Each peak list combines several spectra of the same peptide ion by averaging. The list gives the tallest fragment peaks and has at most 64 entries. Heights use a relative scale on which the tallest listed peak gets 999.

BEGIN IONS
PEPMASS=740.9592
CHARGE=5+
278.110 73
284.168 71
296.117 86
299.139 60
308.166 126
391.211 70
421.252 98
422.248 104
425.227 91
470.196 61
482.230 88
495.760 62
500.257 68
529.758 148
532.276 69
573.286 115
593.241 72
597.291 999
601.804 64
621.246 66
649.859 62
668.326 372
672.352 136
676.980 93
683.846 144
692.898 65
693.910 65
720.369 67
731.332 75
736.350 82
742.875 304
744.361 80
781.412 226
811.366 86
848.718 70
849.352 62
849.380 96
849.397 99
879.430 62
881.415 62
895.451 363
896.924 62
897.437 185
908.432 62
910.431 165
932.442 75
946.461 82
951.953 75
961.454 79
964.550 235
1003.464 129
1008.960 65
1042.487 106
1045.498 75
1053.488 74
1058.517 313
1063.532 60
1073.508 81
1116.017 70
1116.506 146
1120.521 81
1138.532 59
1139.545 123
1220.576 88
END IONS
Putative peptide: FGYAADPSGLHIVGDAHPQAPEPDTVYNLAPSEHK
Confidence in the match: 0.90
Modifications: none; Intensity explained: 44%; Bonds covered: 9 of 34
What each peak is:
278.110  internal YN
284.168  y2
308.166  internal GLH
391.211  y7(2+)
421.252  internal GLHI
482.230  y4-H2O
529.758  y9(2+)
597.291  y5
668.326  y6
744.361  b22(3+)
781.412  y7
848.718  b25(3+)
895.451  y8
1042.487  b21-H2O(2+)
1058.517  y9
1116.017  b22(2+)
1116.506  b11

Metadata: The sample was obtained from Zea mays. Fragmentation used: CID.